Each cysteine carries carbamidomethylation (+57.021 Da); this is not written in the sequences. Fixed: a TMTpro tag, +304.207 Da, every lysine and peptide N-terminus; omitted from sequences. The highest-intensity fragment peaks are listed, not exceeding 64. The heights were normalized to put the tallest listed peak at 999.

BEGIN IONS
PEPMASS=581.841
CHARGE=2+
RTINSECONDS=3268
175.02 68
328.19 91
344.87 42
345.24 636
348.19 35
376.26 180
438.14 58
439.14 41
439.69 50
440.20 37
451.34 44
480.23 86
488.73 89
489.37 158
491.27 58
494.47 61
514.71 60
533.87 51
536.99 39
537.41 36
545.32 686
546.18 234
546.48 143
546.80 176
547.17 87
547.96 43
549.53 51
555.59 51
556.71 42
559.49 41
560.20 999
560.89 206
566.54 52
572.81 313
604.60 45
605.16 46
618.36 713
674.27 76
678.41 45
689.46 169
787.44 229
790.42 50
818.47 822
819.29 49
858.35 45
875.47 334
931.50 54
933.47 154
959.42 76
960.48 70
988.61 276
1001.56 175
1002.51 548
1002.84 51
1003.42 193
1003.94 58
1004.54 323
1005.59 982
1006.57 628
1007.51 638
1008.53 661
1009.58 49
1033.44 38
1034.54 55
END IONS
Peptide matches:
* ALEAEGLR, secure
PTMs: only the fixed ones
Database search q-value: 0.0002
Species: Streptomyces formicae
Observed mass: 1161.667 Da
Order not shown by the fragments: none
Annotation: y1+ 175.02; y3-NH3+ 328.19; y3+ 345.24; a1+ 348.19; b1+ 376.26; b2+ 489.37; y5+ 545.32; y5+ 13C 546.18; precursor-H2O++ 572.81; b3+ 618.36; y6+ 674.27; b4+ 689.46; y7+ 787.44; b5+ 818.47; b5+ 13C 819.29; b6+ 875.47; b7+ 988.61

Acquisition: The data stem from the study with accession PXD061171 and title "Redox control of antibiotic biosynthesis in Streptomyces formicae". Derived from Streptomyces formicae. Experimental condition: material: whole-cell biomass; medium: SFM agar; time: 5 days growth. The protease here was trypsin. Instrument and fragmentation method: Orbitrap Eclipse, CID. Fragment m/z values are accurate only to about 0.5.